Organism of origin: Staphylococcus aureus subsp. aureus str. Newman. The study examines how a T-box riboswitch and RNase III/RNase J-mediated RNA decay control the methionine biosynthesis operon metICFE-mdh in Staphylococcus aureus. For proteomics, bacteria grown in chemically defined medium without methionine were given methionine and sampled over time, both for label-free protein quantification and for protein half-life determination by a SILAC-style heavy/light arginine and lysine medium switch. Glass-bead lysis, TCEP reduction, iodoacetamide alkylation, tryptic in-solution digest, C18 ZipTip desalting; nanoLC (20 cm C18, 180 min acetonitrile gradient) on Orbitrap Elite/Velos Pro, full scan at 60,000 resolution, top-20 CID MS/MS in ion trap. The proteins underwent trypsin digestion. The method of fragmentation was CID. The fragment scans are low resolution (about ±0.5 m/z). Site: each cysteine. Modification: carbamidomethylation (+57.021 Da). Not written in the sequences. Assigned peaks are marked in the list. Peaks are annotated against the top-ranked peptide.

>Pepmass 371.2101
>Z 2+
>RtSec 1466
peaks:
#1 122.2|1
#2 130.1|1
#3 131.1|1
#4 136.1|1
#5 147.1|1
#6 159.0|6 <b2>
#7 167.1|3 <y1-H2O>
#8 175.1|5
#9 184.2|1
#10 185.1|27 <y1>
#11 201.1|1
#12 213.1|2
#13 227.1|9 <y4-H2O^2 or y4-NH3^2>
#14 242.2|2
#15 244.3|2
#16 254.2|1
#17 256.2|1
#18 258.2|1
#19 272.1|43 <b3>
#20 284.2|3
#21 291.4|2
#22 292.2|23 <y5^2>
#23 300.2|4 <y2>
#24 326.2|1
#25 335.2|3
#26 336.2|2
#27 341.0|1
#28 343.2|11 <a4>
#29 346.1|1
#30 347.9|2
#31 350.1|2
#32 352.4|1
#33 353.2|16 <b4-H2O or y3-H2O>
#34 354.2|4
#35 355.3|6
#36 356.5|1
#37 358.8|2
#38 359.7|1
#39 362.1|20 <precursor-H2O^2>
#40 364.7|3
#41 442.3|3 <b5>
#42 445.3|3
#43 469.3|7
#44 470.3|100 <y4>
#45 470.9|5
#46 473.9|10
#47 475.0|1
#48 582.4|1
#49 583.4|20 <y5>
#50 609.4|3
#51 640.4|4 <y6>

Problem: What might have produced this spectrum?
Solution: TGIVADR[Label:13C(6)15N(4)] [very strong]

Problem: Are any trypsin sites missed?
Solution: No, none.

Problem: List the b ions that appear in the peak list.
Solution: b2, b3 and b5.